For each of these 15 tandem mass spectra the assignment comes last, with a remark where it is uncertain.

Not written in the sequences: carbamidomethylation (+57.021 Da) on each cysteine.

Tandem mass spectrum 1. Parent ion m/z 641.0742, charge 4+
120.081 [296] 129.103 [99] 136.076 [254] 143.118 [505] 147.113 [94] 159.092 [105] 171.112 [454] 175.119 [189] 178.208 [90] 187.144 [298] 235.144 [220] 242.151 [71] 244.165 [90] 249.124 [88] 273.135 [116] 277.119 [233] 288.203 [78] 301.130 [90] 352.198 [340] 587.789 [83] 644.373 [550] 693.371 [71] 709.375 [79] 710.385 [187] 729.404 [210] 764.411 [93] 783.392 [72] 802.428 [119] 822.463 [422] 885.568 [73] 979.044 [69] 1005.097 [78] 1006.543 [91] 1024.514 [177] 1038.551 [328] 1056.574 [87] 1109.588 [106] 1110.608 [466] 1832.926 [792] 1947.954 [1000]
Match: TIHYVDGGDFGNREDKINELLR
Confidence: probable
Runners-up: none
Peaks accounted for: 1947.954 is y17+; 1832.926 is y16+; 644.373 is y5+; 352.198 is b3+; 187.144 is a2+; 120.081 is immonium F; 136.076 is immonium Y; 175.119 is y1+; 802.428 is y13++; 273.135 is int HY-CO; 301.130 is int HY; 288.203 is y2+

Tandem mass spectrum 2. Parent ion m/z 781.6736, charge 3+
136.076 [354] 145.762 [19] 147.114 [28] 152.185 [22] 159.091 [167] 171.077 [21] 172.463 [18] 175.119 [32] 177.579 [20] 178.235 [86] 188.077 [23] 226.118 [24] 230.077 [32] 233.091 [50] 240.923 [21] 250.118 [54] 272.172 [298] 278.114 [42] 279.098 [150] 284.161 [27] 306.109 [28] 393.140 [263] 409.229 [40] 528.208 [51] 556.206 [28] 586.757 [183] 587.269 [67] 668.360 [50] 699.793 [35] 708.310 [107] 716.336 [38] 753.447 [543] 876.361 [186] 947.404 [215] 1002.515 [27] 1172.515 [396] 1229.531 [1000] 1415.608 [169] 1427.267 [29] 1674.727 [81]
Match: YDNYISTAWGPQACCFHPR
Confidence: secure
Runners-up: none
Peaks accounted for: 1229.531 is y10+; 1172.515 is y9+; 136.076 is immonium Y; 272.172 is y2+; 393.140 is b3+; 947.404 is y7+; 876.361 is y6+; 586.757 is y9++; 1415.608 is y11+; 159.091 is immonium W; 279.098 is b2+; 708.310 is y11++; 1674.727 is y14+; 250.118 is int NY-CO; 528.208 is a4+; 278.114 is int NY; 409.229 is y3+; 716.336 is y5+; 699.793 is y11-NH3++; 230.077 is int DN; 175.119 is y1+; 556.206 is b4+; 226.118 is int PQ

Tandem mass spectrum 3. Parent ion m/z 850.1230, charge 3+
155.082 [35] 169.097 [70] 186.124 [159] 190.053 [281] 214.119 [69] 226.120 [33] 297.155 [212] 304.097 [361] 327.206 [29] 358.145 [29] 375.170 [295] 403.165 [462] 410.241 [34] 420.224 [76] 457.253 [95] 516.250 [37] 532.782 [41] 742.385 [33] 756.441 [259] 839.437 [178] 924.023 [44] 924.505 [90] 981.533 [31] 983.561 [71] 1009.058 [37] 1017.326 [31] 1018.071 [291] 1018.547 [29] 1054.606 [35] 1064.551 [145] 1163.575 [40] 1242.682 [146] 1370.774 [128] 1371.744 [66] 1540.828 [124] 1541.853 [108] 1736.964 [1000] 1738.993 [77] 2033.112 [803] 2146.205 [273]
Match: (ac)-M(ox)NVLPAQPVGIQSTAGAVPIRNEK
Confidence: probable
Runners-up: none
Peaks accounted for: 1736.964 is y17+; 2033.112 is y20+; 403.165 is b3+; 304.097 is b2+; 375.170 is a3+; 190.053 is b1+; 2146.205 is y21+; 756.441 is y6+; 297.155 is int PAQ; 186.124 is int NV-CO; 1242.682 is y12+; 1540.828 is y15+; 924.505 is y18-NH3++; 983.561 is y9+; 169.097 is int PA; 214.119 is int NV; 924.023 is y18-H2O++; 516.250 is b4+; 1054.606 is y10+; 410.241 is int LPAQ; 226.120 is int QP

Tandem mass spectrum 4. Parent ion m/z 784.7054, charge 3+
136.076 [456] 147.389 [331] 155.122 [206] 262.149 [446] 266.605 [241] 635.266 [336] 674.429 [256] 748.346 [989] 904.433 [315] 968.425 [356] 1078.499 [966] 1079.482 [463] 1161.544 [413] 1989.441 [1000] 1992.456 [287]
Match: KPADLQEESYIACVLEEDSR
Confidence: probable
Runners-up: none
Peaks accounted for: 748.346 is y6+; 1078.499 is y9+; 136.076 is immonium Y; 262.149 is y2+; 1161.544 is b10+; 635.266 is y5+

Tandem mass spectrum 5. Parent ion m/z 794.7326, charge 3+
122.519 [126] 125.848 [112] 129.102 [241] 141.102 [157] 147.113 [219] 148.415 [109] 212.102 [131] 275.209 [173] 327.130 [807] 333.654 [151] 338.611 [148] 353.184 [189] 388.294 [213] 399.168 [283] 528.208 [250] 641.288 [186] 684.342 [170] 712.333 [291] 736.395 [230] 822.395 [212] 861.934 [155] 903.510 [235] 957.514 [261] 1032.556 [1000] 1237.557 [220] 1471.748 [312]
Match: APWDEIQAPNDIEDEATVLKK
Confidence: probable
Runners-up: none
Peaks accounted for: 1032.556 is y9+; 327.130 is int PND; 1471.748 is y13+; 712.333 is b6+; 399.168 is int PWD; 528.208 is int PWDE; 129.102 is y1-H2O+; 903.510 is y8+; 736.395 is y13++; 1237.557 is b11+; 147.113 is y1+; 388.294 is y3+; 275.209 is y2+; 684.342 is a6+; 141.102 is a2+; 212.102 is int PN

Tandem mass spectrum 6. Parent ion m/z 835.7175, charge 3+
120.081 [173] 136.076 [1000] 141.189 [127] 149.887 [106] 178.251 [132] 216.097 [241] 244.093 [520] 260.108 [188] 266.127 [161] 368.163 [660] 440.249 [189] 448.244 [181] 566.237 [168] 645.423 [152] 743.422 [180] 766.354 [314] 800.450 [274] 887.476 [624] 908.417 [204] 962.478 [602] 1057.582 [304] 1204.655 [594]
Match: NEVTLEFHQNDDTPVSLMEMR
Confidence: uncertain
Runners-up: none
Peaks accounted for: 962.478 is y8+; 244.093 is b2+; 766.354 is y6+; 216.097 is a2+; 120.081 is immonium F; 566.237 is y4+

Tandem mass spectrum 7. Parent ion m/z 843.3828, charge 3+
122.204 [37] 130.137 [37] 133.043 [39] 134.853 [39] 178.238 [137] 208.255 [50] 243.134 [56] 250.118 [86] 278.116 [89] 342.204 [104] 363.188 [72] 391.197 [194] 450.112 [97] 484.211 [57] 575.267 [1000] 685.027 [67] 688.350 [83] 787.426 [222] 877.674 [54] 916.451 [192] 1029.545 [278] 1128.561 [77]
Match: NYLMNDTVCCEVIEVIPDTDK
Confidence: probable
Runners-up: none
Peaks accounted for: 575.267 is y5+; 1029.545 is y9+; 787.426 is y7+; 391.197 is b3+; 342.204 is int EVI; 450.112 is int CCE; 278.116 is b2+; 250.118 is a2+; 688.350 is y6+; 363.188 is y3+; 243.134 is int IE; 133.043 is immonium C(cam)

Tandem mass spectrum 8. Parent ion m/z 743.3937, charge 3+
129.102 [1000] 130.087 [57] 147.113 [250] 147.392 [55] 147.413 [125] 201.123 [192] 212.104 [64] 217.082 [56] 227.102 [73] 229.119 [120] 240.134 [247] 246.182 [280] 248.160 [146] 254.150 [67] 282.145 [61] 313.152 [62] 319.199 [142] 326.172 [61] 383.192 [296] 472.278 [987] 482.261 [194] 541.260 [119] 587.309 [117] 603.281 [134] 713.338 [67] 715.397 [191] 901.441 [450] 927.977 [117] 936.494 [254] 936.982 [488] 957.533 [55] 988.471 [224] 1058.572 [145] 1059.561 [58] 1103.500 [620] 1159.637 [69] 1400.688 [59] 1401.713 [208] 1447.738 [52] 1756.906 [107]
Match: VEKPNTLDTATTELKDPEVK
Confidence: secure
Runners-up: none
Peaks accounted for: 129.102 is y1-H2O+; 472.278 is y4+; 246.182 is y2+; 936.494 is y17++; 147.113 is y1+; 201.123 is a2+; 715.397 is y6+; 1058.572 is y9+; 229.119 is b2+; 541.260 is int PNTLD; 927.977 is y17-NH3++; 587.309 is y5+; 1756.906 is b16+; 1159.637 is y10+; 313.152 is int PNT; 326.172 is b6-H2O++; 1400.688 is b13+; 130.087 is y1-NH3+; 957.533 is y8+

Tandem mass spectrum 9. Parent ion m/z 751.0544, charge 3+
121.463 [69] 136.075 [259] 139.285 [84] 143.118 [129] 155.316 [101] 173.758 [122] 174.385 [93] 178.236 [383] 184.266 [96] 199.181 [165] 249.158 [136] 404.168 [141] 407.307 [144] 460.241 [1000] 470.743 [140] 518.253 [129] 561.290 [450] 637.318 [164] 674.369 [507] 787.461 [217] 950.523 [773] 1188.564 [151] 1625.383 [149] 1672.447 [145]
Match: KREPLCTMDGIYLITPSEK
Confidence: probable
Runners-up: none
Peaks accounted for: 460.241 is y4+; 950.523 is y8+; 674.369 is y6+; 561.290 is y5+; 136.075 is immonium Y; 787.461 is y7+; 1188.564 is b10+

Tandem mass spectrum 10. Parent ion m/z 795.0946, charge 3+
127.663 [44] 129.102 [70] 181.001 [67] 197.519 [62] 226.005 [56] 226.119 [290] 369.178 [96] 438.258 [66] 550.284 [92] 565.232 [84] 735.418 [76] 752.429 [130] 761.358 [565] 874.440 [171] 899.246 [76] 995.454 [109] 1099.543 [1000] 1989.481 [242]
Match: GGKPITPTPPPAAVPQLPVCEEK
Confidence: uncertain
Runners-up: none
Peaks accounted for: 1099.543 is y9+; 761.358 is y6+; 226.119 is b3-NH3+; 874.440 is y7+; 752.429 is b8+; 550.284 is y9++; 565.232 is y4+; 735.418 is b8-NH3+; 129.102 is y1-H2O+

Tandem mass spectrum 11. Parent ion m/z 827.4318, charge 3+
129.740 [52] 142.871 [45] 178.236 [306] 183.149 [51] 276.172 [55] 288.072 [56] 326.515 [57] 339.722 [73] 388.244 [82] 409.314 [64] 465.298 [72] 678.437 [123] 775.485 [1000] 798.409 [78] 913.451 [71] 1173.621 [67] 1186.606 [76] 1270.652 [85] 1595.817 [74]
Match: TVQFPNSAITMAMGQQPPPPLVR
Confidence: uncertain
Runners-up: none
Peaks accounted for: 775.485 is y7+; 678.437 is y6+; 388.244 is y7++; 339.722 is y6++

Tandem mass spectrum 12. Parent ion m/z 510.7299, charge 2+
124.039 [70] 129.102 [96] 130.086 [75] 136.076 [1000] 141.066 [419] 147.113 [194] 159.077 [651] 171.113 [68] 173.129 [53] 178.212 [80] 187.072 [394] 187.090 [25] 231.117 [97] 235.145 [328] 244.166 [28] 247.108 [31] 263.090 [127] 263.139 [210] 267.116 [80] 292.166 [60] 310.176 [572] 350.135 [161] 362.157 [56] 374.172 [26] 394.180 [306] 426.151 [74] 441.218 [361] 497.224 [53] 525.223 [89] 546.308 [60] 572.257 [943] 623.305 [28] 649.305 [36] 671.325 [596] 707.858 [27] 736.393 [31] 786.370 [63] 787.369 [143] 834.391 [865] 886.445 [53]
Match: GEYVMMYK
Confidence: secure
Runners-up: none
Peaks accounted for: 136.076 is immonium Y; 572.257 is y4+; 834.391 is y6+; 159.077 is a2+; 671.325 is y5+; 310.176 is y2+; 187.072 is b2+; 441.218 is y3+; 235.145 is int YV-CO; 394.180 is int YVM; 263.139 is int YV; 147.113 is y1+; 350.135 is b3+; 263.090 is int MM; 231.117 is int VM; 129.102 is y1-H2O+; 525.223 is int YVMM; 130.086 is y1-NH3+; 426.151 is int MMY; 292.166 is y2-H2O+; 362.157 is int VMM

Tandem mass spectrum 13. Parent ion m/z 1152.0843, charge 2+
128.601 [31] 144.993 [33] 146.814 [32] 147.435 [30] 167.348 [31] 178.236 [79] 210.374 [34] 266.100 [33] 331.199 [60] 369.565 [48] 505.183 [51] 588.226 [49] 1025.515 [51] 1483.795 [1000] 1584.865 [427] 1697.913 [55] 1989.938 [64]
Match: SDSNTTLTPSTESPALEIKPSK
Confidence: uncertain
Runners-up: none
Peaks accounted for: 1483.795 is y14+; 1584.865 is y15+; 331.199 is y3+; 1697.913 is y16+; 505.183 is b5+; 588.226 is b6-H2O+

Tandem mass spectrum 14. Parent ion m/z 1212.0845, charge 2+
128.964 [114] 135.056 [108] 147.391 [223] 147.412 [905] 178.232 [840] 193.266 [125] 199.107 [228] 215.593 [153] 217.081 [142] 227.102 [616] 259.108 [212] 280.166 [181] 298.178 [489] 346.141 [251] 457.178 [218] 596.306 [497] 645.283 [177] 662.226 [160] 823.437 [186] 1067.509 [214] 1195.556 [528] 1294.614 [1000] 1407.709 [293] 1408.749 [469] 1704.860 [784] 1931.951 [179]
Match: EFSEPEPSIIVEQDNITNFSK
Confidence: probable
Runners-up: none
Peaks accounted for: 1294.614 is y11+; 1704.860 is y15+; 227.102 is int EP; 1195.556 is y10+; 596.306 is y5+; 1407.709 is y12+; 346.141 is b3-H2O+; 199.107 is int EP-CO; 259.108 is b2-H2O+; 823.437 is y7+; 217.081 is int SE

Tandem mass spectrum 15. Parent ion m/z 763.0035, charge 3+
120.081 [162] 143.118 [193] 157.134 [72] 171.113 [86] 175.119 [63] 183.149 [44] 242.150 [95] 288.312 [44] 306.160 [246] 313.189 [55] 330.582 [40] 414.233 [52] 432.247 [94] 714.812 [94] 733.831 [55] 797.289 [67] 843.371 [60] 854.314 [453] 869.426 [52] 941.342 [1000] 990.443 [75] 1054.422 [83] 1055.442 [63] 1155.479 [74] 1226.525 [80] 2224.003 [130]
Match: ALQTEEGNFAATLSGCESDMR
Confidence: secure
Runners-up: none
Peaks accounted for: 941.342 is y8+; 854.314 is y7+; 306.160 is y2+; 120.081 is immonium F; 242.150 is int LQ; 1054.422 is y9+; 1226.525 is y11+; 990.443 is b9+; 1155.479 is y10+; 157.134 is a2+; 797.289 is y6+; 175.119 is y1+; 843.371 is b8+; 313.189 is b3+; 414.233 is b4+

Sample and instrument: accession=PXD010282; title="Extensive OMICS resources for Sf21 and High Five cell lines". Organisms in this study: Spodoptera frugiperda and Trichoplusia ni. Enzyme used for proteolysis: trypsin. These are deconvoluted peaks, so an ion of higher charge, the precursor included, can appear at its 1+ m/z.